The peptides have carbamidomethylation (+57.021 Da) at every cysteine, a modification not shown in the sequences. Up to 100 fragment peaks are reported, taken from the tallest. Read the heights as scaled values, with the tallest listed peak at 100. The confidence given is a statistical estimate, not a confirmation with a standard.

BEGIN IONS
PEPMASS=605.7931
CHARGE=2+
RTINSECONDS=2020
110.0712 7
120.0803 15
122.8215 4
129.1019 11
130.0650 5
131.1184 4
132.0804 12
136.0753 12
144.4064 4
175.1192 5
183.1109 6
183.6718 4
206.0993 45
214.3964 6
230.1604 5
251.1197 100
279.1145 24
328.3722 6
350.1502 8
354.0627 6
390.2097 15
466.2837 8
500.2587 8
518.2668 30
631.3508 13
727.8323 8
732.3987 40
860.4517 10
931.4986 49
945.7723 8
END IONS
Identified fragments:
| m/z | ion |
|---|---|
| 175.1192 | y1 +R |
| 390.2097 | y3 +QS |
| 518.2668 | y4 +Q |
| 631.3508 | y5 +L |
| 732.3987 | y6 +T |
| 860.4517 | y7 +Q |
| 931.4986 | y8 +A |
| 279.1145 | b2 +MF |
| 350.1502 | b3 +A |
| 500.2587 | y4-H2O |
| 251.1197 | a2 |
| 120.0803 | imm F |
Match: MFAQTLQQSR via the M+1 peak
Confidence in the match: good
Modifications: none; Molecular formula: C51H84N16O16S; Monoisotopic mass: 1208.5972 Da; Matched intensity: 66%; Backbone bonds with an ion: 7 of 9; Organism: Homo sapiens; Order taken from the database: M1-F2, Q8-S9

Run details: Sample organism: Homo sapiens. Ion dissociation was performed by HCD.